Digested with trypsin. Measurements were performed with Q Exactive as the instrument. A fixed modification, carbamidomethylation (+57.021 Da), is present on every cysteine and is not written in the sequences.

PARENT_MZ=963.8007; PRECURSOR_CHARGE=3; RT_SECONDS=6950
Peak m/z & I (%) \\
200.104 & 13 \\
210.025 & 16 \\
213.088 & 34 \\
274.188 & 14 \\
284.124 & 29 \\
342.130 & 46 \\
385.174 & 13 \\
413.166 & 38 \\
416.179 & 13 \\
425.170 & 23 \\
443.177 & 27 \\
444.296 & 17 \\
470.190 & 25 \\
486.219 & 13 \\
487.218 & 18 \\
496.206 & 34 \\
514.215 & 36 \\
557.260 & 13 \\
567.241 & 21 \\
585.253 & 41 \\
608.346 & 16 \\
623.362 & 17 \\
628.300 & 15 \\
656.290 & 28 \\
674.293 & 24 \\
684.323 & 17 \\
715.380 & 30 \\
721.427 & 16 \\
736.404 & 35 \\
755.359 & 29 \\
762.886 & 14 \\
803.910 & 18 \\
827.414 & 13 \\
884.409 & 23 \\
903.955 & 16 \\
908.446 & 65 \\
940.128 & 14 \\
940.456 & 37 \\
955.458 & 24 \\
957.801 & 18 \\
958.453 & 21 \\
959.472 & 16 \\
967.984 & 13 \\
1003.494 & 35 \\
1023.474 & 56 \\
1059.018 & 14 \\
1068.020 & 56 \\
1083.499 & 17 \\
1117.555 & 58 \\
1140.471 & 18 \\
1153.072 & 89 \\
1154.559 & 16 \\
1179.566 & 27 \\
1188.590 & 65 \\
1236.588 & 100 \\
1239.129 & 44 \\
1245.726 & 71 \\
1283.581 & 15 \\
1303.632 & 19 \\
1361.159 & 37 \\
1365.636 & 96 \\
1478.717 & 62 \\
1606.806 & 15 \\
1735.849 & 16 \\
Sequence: APDETAAVEAQAEKIEGGVDGDYEAVVR
Reliability: 0.99
Mods: none
Elemental formula: C122H193N33O48
Bond coverage: 21 of 27
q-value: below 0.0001
Measured neutral mass: 2888.380 Da
Residues the ladder does not order: A1-P2, G18-V19, G21-D22, Y23-E24, A25-V26, V27-R28
Ion assignments:
200.104,AQ internal
213.088,PD internal
274.188,y2
284.124,b3
342.130,PDE internal
385.174,a4
413.166,b4
443.177,PDET internal
444.296,y4
486.219,a5
496.206,b5-H2O
514.215,b5
557.260,a6
567.241,b6-H2O
585.253,b6
628.300,a7
656.290,b7
736.404,y6
755.359,b8
762.886,b15++
803.910,y15++
827.414,b16++
884.409,b9
903.955,y17++
908.446,y8
957.801,p-H2O+++
959.472,y18-NH3++
967.984,y18++
1003.494,y19++
1023.474,y9
1059.018,y20-H2O++
1068.020,y20++
1083.499,b11
1117.555,y21++
1153.072,y22++
1179.566,y11
1188.590,y23++
1236.588,y12
1239.129,y24++
1283.581,b13
1303.632,y25++
1361.159,y26++
1365.636,y13
1478.717,y14
1606.806,y15
1735.849,y16